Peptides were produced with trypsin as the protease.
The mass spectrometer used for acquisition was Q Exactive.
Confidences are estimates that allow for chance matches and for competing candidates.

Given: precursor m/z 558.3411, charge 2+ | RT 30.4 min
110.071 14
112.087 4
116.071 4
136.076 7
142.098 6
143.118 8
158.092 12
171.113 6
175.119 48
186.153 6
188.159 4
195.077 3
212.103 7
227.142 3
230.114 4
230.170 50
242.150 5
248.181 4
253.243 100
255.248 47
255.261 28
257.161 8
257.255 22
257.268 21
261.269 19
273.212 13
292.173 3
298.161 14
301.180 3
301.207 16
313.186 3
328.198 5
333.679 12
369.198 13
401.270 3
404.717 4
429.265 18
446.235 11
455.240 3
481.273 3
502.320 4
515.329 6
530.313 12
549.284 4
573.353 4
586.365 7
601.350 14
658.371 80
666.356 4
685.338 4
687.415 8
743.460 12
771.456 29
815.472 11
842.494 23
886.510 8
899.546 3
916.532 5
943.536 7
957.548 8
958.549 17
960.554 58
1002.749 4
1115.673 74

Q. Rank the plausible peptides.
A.
* [+229.1629]-AQTAGIAVR - 99%

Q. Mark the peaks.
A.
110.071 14 ?
112.087 4 imm R-NH3
116.071 4 ?
136.076 7 ?
142.098 6 ?
143.118 8 ?
158.092 12 y1-NH3
171.113 6 ?
175.119 48 y1
186.153 6 ?
188.159 4 ?
195.077 3 ?
212.103 7 TAG-H2O internal
227.142 3 ?
230.114 4 TAG internal
230.170 50 tag ion
242.150 5 AGI internal
248.181 4 ?
253.243 100 ?
255.248 47 ?
255.261 28 ?
257.161 8 y2-NH3
257.255 22 ?
257.268 21 ?
261.269 19 ?
273.212 13 a1
292.173 3 ?
298.161 14 ?
301.180 3 ?
301.207 16 b1
313.186 3 AGIA internal
328.198 5 y3-NH3
333.679 12 ?
369.198 13 ?
401.270 3 a2
404.717 4 ?
429.265 18 b2
446.235 11 ?
455.240 3 ?
481.273 3 ?
502.320 4 a3
515.329 6 y5
530.313 12 b3
549.284 4 ?
573.353 4 a4
586.365 7 y6
601.350 14 b4
658.371 80 b5
666.356 4 ?
685.338 4 ?
687.415 8 y7
743.460 12 a6
771.456 29 b6
815.472 11 y8
842.494 23 b7
886.510 8 ?
899.546 3 ?
916.532 5 ?
943.536 7 ?
957.548 8 ?
958.549 17 ?
960.554 58 ?
1002.749 4 ?
1115.673 74 precursor

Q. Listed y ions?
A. y1, y5, y6, y7 and y8.